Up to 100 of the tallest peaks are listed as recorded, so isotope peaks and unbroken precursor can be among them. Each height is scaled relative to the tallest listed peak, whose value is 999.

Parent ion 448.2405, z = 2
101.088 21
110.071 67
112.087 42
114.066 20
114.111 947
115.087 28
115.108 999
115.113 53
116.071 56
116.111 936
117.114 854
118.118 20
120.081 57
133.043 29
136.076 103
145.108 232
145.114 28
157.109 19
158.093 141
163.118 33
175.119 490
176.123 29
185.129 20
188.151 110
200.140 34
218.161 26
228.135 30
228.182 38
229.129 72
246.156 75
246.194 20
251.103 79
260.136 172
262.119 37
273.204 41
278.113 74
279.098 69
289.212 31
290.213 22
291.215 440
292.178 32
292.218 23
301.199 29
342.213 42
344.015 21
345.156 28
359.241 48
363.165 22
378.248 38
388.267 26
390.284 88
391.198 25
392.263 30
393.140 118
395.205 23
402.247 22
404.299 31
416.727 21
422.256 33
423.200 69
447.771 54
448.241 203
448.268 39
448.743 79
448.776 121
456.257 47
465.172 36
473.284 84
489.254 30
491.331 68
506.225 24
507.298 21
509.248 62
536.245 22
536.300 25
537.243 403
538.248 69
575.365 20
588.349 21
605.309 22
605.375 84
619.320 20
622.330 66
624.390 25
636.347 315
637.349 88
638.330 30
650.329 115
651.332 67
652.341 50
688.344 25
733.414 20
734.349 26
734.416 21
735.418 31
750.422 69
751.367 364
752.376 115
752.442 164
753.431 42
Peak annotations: 112.087 = imm. R-NH3; 114.111 = reporter; 115.108 = reporter; 115.113 = reporter; 116.111 = reporter; 117.114 = reporter; 118.118 = reporter isotope; 136.076 = imm. Y; 145.108 = tag ion; 157.109 = y1-H2O; 158.093 = y1-NH3; 175.119 = y1; 176.123 = y1 isotope; 228.135 = int GGL; 229.129 = y2-NH3; 246.156 = y2; 260.136 = b1; 278.113 = int YGG; 342.213 = y3-NH3; 359.241 = y3; 391.198 = int YGGL; 395.205 = a2; 423.200 = b2; 448.241 = prec++; 448.743 = prec++ isotope; 456.257 = y5-NH3; 473.284 = y5; 509.248 = a4; 537.243 = b4; 538.248 = b4 isotope; 619.320 = y6-NH3; 622.330 = a5; 636.347 = y6; 637.349 = y6 isotope; 650.329 = b5; 651.332 = b5 isotope; 652.341 = b5 2nd isotope
Assignment: (itraq4)-DYGGLAR
Probability: 45%
Not ruled out: (itraq4)-DYGGIAR (confidence 45%)
These differ only by I and L, which have the same mass.
Observed mass: 894.466 Da

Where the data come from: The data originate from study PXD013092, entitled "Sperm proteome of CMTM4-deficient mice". Source organism: Mus musculus. Conditions of this sample: material: sperm; itraq mix: Cmtm4 knockout and wild type. The peptides result from digestion with trypsin. Instrument for these spectra: Q Exactive.